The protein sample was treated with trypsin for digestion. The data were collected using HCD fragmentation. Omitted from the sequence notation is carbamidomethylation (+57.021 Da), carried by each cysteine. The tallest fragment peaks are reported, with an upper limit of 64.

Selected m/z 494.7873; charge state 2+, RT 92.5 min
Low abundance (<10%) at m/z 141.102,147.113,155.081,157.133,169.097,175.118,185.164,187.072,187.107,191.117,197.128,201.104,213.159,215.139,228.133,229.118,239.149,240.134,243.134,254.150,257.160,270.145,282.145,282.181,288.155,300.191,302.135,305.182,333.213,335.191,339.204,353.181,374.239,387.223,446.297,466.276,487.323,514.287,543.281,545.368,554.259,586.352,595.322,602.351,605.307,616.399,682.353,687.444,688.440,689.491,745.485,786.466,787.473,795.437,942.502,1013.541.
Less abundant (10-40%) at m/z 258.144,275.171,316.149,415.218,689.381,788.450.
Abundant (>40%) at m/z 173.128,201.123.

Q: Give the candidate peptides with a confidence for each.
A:
1) SLVSDLVQK	near certain

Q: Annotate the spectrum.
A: 147.113 y1 | 169.097 int VS-H2O | 173.128 a2 | 185.164 int LV-CO | 187.107 int VS | 201.123 b2 | 213.159 int LV | 228.133 int VQ | 229.118 int DL | 257.160 y2-H2O | 258.144 y2-NH3 | 275.171 y2 | 282.181 b3-H2O | 300.191 b3 | 302.135 int VSD | 316.149 int SDL | 374.239 y3 | 387.223 b4 | 415.218 int LVSD | 487.323 y4 | 602.351 y5 | 689.381 y6 | 788.450 y7
Probable second peptide in the scan: EGLAAVISVK, 2+, precursor 493.80. Ions: 187.072 b2 | 333.213 y3 | 446.297 y4 | 545.368 y5 | 616.399 y6